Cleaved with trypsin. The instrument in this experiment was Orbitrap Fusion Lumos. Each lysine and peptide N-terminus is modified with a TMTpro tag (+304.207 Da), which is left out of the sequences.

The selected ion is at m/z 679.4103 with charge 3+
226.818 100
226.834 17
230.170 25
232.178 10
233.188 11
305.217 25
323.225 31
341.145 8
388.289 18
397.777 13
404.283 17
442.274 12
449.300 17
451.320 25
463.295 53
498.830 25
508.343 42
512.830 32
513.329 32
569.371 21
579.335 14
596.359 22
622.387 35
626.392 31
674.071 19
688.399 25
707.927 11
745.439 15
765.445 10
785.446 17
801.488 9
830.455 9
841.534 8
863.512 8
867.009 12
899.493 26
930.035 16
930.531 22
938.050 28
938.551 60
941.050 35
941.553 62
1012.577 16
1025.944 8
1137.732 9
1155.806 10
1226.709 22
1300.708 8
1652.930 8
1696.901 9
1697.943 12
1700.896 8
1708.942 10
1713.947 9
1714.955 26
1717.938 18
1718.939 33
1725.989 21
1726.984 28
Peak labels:
305.217	tag ion
397.777	b2^2
451.320	y1
463.295	b3^2
508.343	y2
512.830	b4^2
513.329	b4^2 iso1
569.371	b5^2
622.387	y3
626.392	b6^2
707.927	b7^2
785.446	y4
899.493	y5
1012.577	y6
1137.732	b5
Interpretation: KGMVLNYNGK
Conf.: 99%
Modified residues: only the fixed ones | Precursor error: +1.0 ppm | Share of listed intensity explained: 30% | Bonds covered: 8 of 9 | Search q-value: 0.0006 | Precursor neutral mass: 2035.209 Da | Order not fixed by the main ion series: K1-G2